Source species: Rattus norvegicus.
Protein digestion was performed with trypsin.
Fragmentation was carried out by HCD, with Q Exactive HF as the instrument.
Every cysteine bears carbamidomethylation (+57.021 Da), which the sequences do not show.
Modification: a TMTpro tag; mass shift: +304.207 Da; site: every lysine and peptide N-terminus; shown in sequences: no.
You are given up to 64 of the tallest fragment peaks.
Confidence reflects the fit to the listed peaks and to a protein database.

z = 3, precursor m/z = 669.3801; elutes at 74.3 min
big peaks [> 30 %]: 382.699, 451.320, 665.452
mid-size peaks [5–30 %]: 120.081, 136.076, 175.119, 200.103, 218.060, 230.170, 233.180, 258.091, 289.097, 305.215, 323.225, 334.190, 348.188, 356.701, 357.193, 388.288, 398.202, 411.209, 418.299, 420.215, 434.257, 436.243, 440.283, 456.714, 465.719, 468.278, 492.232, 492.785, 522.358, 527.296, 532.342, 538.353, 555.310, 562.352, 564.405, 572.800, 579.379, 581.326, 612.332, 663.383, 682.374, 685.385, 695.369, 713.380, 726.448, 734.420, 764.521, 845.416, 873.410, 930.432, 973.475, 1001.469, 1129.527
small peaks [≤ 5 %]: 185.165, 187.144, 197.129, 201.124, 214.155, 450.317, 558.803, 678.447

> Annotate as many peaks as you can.
451.320: y1; 665.452: y3; 305.215: intact tag; 564.405: y2; 468.278: b1; 930.432: b6; 713.380: b4; 1001.469: b7; 612.332: b3; 873.410: b5; 764.521: y4; 555.310: b2; 1129.527: b8; 695.369: b4-H2O; 663.383: prec-H2O^3; 200.103: int. AQ; 136.076: imm(Y); 973.475: a7; 289.097: int. CGA; 440.283: a1; 845.416: a5; 218.060: int. CG; 685.385: a4; 201.124: int. VT

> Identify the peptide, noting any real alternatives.
YSGTCGAQLVTLK 0.99